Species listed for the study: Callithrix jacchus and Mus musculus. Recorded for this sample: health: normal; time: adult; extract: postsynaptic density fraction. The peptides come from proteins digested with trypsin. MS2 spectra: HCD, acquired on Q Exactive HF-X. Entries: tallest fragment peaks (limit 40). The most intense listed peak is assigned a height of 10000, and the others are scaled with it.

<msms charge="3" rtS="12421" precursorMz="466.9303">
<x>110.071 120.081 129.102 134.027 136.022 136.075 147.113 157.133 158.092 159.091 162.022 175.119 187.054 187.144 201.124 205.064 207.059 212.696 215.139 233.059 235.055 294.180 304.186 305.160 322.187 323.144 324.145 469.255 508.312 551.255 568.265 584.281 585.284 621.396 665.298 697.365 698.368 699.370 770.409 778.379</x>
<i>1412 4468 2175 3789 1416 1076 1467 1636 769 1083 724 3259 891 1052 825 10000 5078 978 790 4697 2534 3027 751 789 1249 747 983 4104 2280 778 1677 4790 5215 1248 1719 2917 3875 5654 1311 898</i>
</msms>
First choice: ANHLDNIITIFK
Reliability: 99%
Modified residues: none | Molecular formula: C64H103N17O18 | Bond coverage: 7 of 11 | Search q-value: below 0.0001 | Protein: type I protein arginine methyltransferase (PRMT8, U3EMJ8) | Residues: 155-166 | Species: Callithrix jacchus | Observed mass: 1397.769 Da
Assignments: Imm-H at 110.07, Imm-F at 120.08, y1-H2O at 129.10, y1 at 147.11, a2 at 158.09, y2 at 294.18, b3 at 323.14, b6-H2O 2+ at 324.15, y4 at 508.31, b5 at 551.26, y5 at 621.40, b6 at 665.30, b7 at 778.38